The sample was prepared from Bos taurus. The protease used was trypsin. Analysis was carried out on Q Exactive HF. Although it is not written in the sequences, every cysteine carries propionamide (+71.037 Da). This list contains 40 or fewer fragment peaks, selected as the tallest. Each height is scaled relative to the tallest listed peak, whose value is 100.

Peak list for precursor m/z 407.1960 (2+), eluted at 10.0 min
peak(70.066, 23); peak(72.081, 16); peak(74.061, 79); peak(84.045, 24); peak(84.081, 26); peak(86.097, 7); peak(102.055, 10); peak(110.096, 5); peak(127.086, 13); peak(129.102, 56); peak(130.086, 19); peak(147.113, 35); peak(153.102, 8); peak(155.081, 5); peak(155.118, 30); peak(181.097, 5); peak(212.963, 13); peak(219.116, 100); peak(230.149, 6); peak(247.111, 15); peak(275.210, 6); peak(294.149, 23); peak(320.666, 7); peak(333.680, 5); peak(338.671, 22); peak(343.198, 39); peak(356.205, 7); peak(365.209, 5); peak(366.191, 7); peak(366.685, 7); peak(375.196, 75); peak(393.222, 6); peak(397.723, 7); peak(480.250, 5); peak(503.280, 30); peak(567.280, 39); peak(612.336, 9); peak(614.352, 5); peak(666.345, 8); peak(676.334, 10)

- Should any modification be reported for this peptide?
  Yes; oxidation on M1 and oxidation on M6.

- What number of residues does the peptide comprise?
  7 residues in total.

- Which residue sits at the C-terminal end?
  Lysine, K.

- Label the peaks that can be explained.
  y1 147.113 | y2 294.149 | y3 393.222 | y4 480.250 | y5 567.280 | y6 666.345 | y6(2+) 333.680 | b2 247.111 | y1-H2O 129.102 | y1-NH3 130.086 | y2-CH4SO 230.149 | y5-CH4SO 503.280 | a2 219.116 | prec-CH4SO(2+) 375.196 | immonium V 72.081 | immonium K-NH3 84.081

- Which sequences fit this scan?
    M[Oxidation]VSSVM[Oxidation]K: very high, 99%

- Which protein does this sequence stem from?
  Neuron-specific calcium-binding protein hippocalcin (HPCA, Q4PL64), residues 131 to 137 (other genes whose proteins hold it: 2).